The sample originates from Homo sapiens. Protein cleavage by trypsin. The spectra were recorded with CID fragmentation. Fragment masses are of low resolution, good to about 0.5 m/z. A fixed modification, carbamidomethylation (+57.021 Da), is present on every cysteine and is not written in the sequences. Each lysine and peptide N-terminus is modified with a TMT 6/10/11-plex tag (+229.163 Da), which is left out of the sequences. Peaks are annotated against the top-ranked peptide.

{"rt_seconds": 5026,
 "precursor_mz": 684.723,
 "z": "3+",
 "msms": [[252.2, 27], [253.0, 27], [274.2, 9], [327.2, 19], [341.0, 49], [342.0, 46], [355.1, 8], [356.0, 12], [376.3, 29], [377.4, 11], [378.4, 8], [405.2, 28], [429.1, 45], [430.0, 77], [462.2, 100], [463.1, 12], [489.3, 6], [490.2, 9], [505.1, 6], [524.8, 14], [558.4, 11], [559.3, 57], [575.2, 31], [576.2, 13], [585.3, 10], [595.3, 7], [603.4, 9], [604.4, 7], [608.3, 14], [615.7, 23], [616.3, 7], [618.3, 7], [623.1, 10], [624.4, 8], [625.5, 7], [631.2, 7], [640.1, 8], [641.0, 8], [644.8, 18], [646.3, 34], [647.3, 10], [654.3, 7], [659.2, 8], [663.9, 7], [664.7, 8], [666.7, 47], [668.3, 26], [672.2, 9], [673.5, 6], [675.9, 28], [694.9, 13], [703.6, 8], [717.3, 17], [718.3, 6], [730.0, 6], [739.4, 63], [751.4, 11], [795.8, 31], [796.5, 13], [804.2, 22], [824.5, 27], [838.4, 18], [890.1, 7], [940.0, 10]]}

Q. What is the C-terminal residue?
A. R = arginine.

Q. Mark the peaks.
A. 274.2 = y2, 405.2 = y3, 462.2 = y4, 575.2 = y5, 646.3 = y6, 717.3 = y7, 804.2 = y8, 559.3 = y11(2+), 751.4 = b4, 838.4 = b5, 668.3 = b10(2+), 739.4 = b12(2+), 795.8 = b13(2+), 824.5 = b14(2+), 890.1 = b15(2+), 694.9 = b11-18(2+), 429.1 = a2, 463.1 = y4 iso1, 576.2 = y5 iso1, 647.3 = y6 iso1, 718.3 = y7 iso1

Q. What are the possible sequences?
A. NIFFSPLSLSAALGMVR (very strong)

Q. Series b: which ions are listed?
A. b4, b5, b10, b12, b13, b14 and b15.

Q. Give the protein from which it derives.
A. Serpin B12 (SERPINB12, Q96P63), residues 27 to 43.

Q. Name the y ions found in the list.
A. y2, y3, y4, y5, y6, y7, y8 and y11.

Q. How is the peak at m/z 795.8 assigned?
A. m/z 795.8 = b13(2+); the first 13 residues (NIFFSPLSLSAAL), charge 2+.